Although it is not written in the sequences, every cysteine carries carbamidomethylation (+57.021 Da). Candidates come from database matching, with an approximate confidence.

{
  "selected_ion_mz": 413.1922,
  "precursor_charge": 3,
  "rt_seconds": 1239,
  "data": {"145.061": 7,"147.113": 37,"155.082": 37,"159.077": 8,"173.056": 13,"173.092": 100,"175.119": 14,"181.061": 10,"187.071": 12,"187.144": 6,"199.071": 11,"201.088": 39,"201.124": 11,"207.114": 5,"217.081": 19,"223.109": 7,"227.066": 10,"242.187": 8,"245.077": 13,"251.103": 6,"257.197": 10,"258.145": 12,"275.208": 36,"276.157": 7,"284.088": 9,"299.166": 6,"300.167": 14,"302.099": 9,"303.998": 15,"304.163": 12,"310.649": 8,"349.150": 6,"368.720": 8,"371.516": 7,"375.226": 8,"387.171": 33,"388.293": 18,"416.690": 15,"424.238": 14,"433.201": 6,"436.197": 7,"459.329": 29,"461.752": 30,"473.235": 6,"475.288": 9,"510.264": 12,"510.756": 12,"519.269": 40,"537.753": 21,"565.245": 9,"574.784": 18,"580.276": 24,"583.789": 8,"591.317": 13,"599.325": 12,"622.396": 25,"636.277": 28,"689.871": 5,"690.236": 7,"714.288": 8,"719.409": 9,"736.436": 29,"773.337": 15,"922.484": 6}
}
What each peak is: y1 +R (175.119) | y3 +CT (436.197) | y4 +E (565.245) | y5 +A (636.277) | y6 +H (773.337) | y6(2+) (387.171) | y9(2+) +STL (537.753) | b2 +YS (251.103) | a2 (223.109)
Peptide candidates:
1. YSTLHAECTR: 90%
Formula: C51H80N16O18S
Monoisotopic mass: 1236.5557 Da
Precursor error: -0.8 ppm
Matched intensity: 14%
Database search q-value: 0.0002
Source protein: Microtubule actin crosslinking factor 1 (MACF1, A0AAA9T0L5)
Location: 3977-3986

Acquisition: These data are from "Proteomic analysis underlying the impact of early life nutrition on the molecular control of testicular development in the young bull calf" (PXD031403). The analysed material came from Bos taurus. Sample conditions: material: testes parenchyma. Protease: trypsin. The mass spectrometer used was Q Exactive, with HCD as the fragmentation method.